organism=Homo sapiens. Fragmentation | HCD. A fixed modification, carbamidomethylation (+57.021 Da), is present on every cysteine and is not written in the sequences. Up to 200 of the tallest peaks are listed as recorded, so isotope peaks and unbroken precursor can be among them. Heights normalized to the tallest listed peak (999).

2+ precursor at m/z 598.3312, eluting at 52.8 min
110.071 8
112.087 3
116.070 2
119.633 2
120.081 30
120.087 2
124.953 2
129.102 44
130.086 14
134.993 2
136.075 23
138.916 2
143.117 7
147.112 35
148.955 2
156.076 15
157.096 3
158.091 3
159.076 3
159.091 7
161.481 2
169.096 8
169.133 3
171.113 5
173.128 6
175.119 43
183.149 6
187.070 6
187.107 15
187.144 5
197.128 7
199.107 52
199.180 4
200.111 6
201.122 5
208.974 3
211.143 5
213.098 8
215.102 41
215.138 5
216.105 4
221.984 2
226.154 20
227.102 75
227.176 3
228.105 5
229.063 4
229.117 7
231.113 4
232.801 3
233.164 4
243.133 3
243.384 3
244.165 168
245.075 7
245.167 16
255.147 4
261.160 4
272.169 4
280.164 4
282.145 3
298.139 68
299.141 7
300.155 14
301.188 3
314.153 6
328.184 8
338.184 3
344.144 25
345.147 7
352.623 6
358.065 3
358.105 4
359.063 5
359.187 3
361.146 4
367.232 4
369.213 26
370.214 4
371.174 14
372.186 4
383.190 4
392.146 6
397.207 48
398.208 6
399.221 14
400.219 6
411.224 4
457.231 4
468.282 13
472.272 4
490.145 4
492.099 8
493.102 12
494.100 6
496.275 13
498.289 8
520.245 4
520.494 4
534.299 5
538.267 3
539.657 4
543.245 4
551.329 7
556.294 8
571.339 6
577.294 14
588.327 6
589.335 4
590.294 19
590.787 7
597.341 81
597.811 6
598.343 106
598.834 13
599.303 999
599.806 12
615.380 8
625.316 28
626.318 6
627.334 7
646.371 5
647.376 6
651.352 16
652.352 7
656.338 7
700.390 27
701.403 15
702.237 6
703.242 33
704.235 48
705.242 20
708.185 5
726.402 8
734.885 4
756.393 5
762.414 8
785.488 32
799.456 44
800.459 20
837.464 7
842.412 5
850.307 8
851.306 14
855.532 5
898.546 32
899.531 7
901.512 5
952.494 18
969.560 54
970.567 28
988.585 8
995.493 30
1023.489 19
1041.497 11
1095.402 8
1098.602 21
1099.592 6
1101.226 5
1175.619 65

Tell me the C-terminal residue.
Lysine, K.

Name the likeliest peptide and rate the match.
1) PEAVVEVLDPK, 99%

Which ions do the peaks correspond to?
| m/z | ion |
|---|---|
| 147.112 | y(1) |
| 244.165 | y(2) |
| 472.272 | y(4) |
| 571.339 | y(5) |
| 700.390 | y(6) |
| 799.456 | y(7) |
| 969.560 | y(9) |
| 1098.602 | y(10) |
| 227.102 | b(2) |
| 298.139 | b(3) |
| 397.207 | b(4) |
| 496.275 | b(5) |
| 625.316 | b(6) |
| 837.464 | b(8) |
| 952.494 | b(9) |
| 129.102 | y(1)-H2O |
| 130.086 | y(1)-NH3 |
| 226.154 | y(2)-H2O |
| 199.107 | a(2) |
| 369.213 | a(4) |
| 468.282 | a(5) |
| 282.145 | int(EAV-H2O) |
| 300.155 | int(EAV) |
| 328.184 | int(VVE) |
| 399.221 | int(EAVV) |
| 457.231 | int(EVLD) |
| 200.111 | a(2) isotope |
| 228.105 | b(2) isotope |
| 245.167 | y(2) isotope |
| 299.141 | b(3) isotope |
| 370.214 | a(4) isotope |
| 398.208 | b(4) isotope |
| 626.318 | b(6) isotope |
| 800.459 | y(7) isotope |
| 970.567 | y(9) isotope |

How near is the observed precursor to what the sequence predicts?
The calculated m/z equals 598.3321; accordingly, the error equals -1.5 ppm.